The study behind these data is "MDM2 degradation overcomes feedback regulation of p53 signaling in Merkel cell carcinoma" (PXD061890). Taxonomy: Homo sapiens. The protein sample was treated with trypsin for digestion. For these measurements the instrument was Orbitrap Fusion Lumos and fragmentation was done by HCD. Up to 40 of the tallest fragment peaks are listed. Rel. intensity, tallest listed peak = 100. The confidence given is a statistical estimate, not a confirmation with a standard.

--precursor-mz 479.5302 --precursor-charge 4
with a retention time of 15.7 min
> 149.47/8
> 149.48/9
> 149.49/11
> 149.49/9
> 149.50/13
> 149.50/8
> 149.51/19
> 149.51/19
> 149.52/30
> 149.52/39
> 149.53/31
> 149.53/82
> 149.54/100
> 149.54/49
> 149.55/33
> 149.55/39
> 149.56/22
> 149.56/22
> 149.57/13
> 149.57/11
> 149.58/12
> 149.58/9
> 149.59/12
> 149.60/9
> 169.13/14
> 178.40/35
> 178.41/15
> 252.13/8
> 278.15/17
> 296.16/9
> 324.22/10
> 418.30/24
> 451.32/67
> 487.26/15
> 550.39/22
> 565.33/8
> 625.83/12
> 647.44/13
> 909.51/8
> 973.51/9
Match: [TMTpro]-LM[Oxidation]PSHSPPTPVK[TMTpro], almost certain
Chemical formula: C74[13C]14H145N17[15N]4O23S
Theoretical neutral mass: 1914.0894 Da
Precursor mass error: +1.2 ppm
Share of listed intensity explained: 24%
Bonds covered: 6 of 11
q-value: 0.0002
From protein: Uncharacterized protein C6orf136 (C6orf136, Q5SQH8)
Position in protein: 279-290
Peaks accounted for: 278.15 -> int(PPT-H2O); 296.16 -> int(PPT); 324.22 -> y3++; 418.30 -> b1; 451.32 -> y1; 487.26 -> b6++; 550.39 -> y2; 565.33 -> b2; 625.83 -> b9-H2O++; 647.44 -> y3; 909.51 -> b6-CH4SO; 973.51 -> b6